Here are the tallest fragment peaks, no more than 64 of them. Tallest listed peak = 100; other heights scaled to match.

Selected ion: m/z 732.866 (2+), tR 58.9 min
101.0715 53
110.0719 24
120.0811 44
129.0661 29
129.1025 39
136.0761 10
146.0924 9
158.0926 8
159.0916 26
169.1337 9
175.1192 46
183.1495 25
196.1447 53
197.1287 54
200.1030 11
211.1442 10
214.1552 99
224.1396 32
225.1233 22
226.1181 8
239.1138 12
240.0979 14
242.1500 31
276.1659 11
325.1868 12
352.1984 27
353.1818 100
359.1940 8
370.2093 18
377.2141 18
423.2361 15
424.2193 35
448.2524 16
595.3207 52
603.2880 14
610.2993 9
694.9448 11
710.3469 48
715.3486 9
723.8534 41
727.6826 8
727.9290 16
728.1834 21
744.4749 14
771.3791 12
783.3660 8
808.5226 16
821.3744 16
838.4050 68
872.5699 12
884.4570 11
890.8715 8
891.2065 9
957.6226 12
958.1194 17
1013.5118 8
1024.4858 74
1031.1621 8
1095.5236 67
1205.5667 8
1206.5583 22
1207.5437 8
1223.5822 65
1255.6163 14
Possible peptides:
1) QIQAWQDFATTR: almost certain
Modifications: none; Chemical formula: C65H97N19O20; Share of listed intensity explained: 65%; Cleavages seen: 10 of 11; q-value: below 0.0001; Protein match: DUF3137 domain-containing protein (MXAN_0957, Q1DDQ5); Position in protein: 46-57; Taxon: Myxococcus xanthus; Measured neutral mass: 1463.717 Da
Fragment assignments:
mz,ion
353.18,b3-NH3
214.16,a2
1024.49,y8
838.41,y7
1095.52,y9
1223.58,y10
101.07,a1
595.32,y5
710.35,y6
175.12,y1
120.08,F immonium
424.22,b4-NH3
224.14,b2-H2O
242.15,b2
352.20,b3-H2O
159.09,W immonium
225.12,b2-NH3
1206.56,y10-NH3
377.21,y3
370.21,b3
448.25,y4
821.37,y7-NH3
423.24,b4-H2O
603.29,y10-H2O(2+)
276.17,y2
200.10,internal QA
610.30,b5-NH3
1205.57,y10-H2O
158.09,y1-NH3

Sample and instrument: The biological material was derived from Myxococcus xanthus DK 1622. The sample: strain: DK1622 derivative. Digestion of the proteins employed trypsin. MS/MS acquired on Q Exactive.